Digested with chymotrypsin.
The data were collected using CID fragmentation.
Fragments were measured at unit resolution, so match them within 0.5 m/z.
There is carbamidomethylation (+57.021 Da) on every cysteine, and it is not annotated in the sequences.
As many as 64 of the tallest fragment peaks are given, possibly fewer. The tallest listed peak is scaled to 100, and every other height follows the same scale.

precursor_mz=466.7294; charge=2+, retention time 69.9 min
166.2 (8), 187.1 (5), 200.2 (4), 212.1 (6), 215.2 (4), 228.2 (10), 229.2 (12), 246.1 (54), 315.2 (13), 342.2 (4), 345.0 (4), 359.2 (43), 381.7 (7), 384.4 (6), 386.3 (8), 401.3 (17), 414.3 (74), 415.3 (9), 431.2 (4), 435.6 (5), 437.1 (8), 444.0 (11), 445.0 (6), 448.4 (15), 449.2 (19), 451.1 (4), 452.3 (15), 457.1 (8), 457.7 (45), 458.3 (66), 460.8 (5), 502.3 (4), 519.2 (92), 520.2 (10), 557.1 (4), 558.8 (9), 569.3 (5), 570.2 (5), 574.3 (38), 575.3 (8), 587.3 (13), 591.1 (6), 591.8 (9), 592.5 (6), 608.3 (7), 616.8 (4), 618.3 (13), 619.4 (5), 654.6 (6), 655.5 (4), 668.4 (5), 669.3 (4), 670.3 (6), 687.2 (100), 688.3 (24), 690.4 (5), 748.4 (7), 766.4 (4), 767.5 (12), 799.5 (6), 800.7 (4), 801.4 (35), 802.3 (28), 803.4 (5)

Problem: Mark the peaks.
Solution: b6 at 687.2, y4 at 519.2, b4 at 414.3, y2 at 246.1, precursor-H2O²⁺ at 457.7, y3 at 359.2, b5 at 574.3, b7 at 801.4, b6 iso1 at 688.3, b3 at 315.2, y5 at 618.3, y2-NH3 at 229.2, y4 iso1 at 520.2, y2-H2O at 228.2, b4 iso1 at 415.3, b5 iso1 at 575.3, b6-NH3 at 670.3, y5 iso1 at 619.4, b2 at 187.1, y4-NH3 at 502.3, b5-NH3 at 557.1, y3-NH3 at 342.2

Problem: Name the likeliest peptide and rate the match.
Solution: ADQVCINL - near certain, 99%

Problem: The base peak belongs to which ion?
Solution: m/z 687.2 is assigned as b6, that is, the first 6 residues (ADQVCI), charge 1+.

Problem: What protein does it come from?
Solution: EGF-containing fibulin-like extracellular matrix protein 1 (EFEMP1, Q12805), residues 186 to 193.